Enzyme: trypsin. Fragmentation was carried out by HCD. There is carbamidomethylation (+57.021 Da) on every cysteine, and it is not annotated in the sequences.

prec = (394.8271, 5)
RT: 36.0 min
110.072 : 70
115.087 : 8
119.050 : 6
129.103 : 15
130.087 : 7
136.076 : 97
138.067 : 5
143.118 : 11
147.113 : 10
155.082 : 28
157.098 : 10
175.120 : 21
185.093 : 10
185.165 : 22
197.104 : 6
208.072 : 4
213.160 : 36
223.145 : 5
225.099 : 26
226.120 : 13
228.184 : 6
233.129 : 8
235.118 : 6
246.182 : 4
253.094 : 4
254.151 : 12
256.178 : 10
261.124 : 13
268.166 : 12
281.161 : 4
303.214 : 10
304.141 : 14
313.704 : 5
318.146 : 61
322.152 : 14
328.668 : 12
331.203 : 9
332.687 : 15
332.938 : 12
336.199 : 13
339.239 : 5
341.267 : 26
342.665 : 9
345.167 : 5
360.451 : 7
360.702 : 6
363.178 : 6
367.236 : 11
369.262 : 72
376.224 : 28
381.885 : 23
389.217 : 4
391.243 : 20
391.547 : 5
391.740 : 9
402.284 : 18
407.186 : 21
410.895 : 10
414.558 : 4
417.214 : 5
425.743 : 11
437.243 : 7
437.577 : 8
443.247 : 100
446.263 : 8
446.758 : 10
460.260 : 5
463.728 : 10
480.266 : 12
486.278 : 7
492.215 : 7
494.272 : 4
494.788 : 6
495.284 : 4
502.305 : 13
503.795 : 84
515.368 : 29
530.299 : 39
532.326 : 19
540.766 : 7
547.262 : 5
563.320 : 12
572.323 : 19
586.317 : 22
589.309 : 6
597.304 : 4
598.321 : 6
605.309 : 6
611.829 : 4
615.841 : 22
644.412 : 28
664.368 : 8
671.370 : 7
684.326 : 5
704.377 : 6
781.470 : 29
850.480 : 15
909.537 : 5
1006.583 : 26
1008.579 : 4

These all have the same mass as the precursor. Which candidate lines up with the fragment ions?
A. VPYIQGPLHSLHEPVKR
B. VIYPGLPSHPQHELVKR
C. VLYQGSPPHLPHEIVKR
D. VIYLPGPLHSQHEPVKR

Answer: B
Series b and y, matched ions: 3 for A, 20 for B, 10 for C and 9 for D.

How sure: almost certain
Interpreted peaks: 110.072 imm H, 136.076 imm Y, 155.082 int(PG), 157.098 int(PS-CO), 175.120 y1, 185.093 int(PS), 185.165 a2, 197.104 int(SH-CO), 213.160 b2, 225.099 int(SH), 226.120 int(PQ), 233.129 int(YP-CO), 235.118 int(HP), 261.124 int(YP), 268.166 int(PGL), 303.214 y2, 304.141 int(PSH-H2O), 313.704 y5-H2O++, 318.146 int(YPG), 322.152 int(PSH), 336.199 y8+++, 363.178 int(HPQ), 376.224 b3, 381.885 y9+++, 391.243 y6++, 402.284 y3, 410.895 y10+++, 443.247 y11+++, 446.263 y7-H2O++, 446.758 y7-NH3++, 494.788 y8-H2O++, 495.284 y8-NH3++, 502.305 a5, 503.795 y8++, 515.368 y4, 530.299 b5, 547.262 int(PSHPQ), 563.320 y9-H2O++, 572.323 y9++, 586.317 b11-H2O++, 589.309 int(PGLPSH), 605.309 int(PQHEL), 615.841 y10++, 644.412 y5, 664.368 y11++, 684.326 int(PSHPQH), 704.377 int(PQHELV), 781.470 y6, 909.537 y7, 1006.583 y8